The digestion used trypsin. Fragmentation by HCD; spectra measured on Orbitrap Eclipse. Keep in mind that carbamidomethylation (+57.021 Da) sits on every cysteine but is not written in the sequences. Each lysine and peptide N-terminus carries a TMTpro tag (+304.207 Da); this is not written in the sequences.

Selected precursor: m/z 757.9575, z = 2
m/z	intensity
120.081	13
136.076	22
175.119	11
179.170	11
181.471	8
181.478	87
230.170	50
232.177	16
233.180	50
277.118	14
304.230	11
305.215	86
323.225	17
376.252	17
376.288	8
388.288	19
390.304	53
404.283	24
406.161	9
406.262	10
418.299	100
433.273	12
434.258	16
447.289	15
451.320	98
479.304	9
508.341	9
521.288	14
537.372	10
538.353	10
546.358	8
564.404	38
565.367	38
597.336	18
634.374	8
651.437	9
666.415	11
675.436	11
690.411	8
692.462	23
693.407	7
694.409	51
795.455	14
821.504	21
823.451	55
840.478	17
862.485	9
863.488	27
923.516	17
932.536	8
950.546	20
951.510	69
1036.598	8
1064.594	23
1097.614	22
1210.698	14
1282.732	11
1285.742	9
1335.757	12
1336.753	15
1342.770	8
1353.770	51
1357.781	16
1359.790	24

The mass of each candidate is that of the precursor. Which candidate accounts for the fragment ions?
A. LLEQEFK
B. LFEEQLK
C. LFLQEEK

Choice B (LFEEQLK). Per candidate, the matched b and y ions number 4 for A, 12 for B and 6 for C.

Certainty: high, 99%
Ion assignments: {"Imm-F": 120.081, "internal FE": 277.118, "intact tag": 305.215, "a1": 390.304, "internal FEE": 406.161, "b1": 418.299, "y1": 451.320, "a2": 537.372, "y2": 564.404, "b2": 565.367, "a3": 666.415, "y3-NH3": 675.436, "y3": 692.462, "b3": 694.409, "a4": 795.455, "y4": 821.504, "b4": 823.451, "a5": 923.516, "y5-H2O": 932.536, "y5": 950.546, "b5": 951.510, "a6": 1036.598, "b6": 1064.594, "y6": 1097.614}